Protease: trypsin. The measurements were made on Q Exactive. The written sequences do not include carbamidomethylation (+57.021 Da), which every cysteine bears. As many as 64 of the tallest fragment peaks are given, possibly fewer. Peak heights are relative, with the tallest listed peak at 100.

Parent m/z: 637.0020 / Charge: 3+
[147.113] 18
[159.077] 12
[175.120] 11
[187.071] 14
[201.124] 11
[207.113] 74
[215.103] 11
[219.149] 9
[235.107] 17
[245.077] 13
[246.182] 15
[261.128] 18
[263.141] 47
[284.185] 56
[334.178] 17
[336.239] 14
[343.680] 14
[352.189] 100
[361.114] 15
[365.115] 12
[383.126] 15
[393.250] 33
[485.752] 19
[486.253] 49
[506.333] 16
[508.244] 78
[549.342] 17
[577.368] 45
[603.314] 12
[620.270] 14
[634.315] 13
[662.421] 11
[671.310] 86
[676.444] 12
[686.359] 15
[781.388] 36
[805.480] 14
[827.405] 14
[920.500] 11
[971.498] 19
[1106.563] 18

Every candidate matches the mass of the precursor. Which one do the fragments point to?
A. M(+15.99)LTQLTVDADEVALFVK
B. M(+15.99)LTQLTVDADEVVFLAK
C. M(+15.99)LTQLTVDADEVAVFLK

Choice A, M(+15.99)LTQLTVDADEVALFVK.

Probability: 0.99
Explained peaks: {"147.113": "y1", "246.182": "y2", "261.128": "b2", "334.178": "a3", "393.250": "y3", "506.333": "y4", "577.368": "y5", "603.314": "b5", "676.444": "y6", "686.359": "b6-18", "805.480": "y7", "920.500": "y8", "971.498": "b9-18", "1106.563": "y10"}